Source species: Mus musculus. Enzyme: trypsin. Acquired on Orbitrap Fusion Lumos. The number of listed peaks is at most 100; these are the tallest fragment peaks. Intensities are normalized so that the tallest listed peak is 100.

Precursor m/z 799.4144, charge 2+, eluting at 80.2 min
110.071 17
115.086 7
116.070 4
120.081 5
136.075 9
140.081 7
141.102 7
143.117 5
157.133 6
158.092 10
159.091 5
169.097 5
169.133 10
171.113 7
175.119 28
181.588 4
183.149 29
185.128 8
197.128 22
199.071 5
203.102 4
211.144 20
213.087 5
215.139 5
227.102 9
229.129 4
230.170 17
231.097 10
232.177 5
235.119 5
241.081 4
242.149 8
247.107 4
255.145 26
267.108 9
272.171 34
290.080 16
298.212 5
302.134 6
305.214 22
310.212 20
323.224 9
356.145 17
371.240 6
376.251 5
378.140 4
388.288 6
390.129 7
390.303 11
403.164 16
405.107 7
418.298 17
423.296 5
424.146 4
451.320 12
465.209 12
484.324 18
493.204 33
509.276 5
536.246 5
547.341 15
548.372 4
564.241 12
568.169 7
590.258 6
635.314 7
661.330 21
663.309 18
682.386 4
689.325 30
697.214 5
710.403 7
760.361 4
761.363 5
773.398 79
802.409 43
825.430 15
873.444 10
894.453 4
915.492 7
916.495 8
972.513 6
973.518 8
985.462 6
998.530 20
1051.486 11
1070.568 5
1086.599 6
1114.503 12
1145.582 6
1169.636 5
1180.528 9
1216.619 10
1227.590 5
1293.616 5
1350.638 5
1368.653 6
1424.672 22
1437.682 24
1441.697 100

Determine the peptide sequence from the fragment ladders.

Since the precursor at m/z 799.4144 has charge 2+, its neutral mass is 1596.814 Da.

For the y series, read from the C-terminus and start from water plus a proton (19.018):
y1 175.119: +156.101 = R
y2 272.171: +97.052 = P
y3 371.240: +99.069 = V
y4 484.324: +113.084 = L/I
y6 773.398: +289.074 = a gap (could be C(+57.02) + E, in either order)
y8 1051.486: +278.088 = a gap (could be D + Y, or M + M(+15.99), in either order)
y9 1180.528: +129.042 = E
Spacing between the final y ion and MH+: 417.29 = L/I with the terminal +304.21

b ladder (N-terminus first), start = proton (1.007):
b1 418.298: +417.291 = L/I with the terminal +304.21
b2 547.341: +129.043 = E
b3 710.403: +163.062 = Y
b4 825.430: +115.027 = D
b5 985.462: +160.032 = C(+57.02)
b6 1114.503: +129.041 = E
b7 1227.590: +113.087 = L/I
MH+ minus water minus the last b ion: 352.22 = a gap, not read here

The matched peptide is [TMTpro]-IEYDC[Carbamidomethyl]ELVPR, calculated mass 1596.814 Da. Caveat: nothing in these steps tells L from I.

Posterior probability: 99%
Fragment annotation: 175.119 -> y1+ | 272.171 -> y2+ | 371.240 -> y3+ | 484.324 -> y4+ | 773.398 -> y6+ | 1051.486 -> y8+ | 1180.528 -> y9+ | 418.298 -> b1+ | 547.341 -> b2+ | 710.403 -> b3+ | 825.430 -> b4+ | 985.462 -> b5+ | 1114.503 -> b6+ | 1227.590 -> b7+ | 158.092 -> y1-NH3+ | 255.145 -> y2-NH3+ | 390.303 -> a1+ | 310.212 -> int LVP | 403.164 -> int C[Carbamidomethyl]EL | 405.107 -> int DC[Carbamidomethyl]E | 568.169 -> int EYDC[Carbamidomethyl] | 136.075 -> imm Y | 305.214 -> whole tag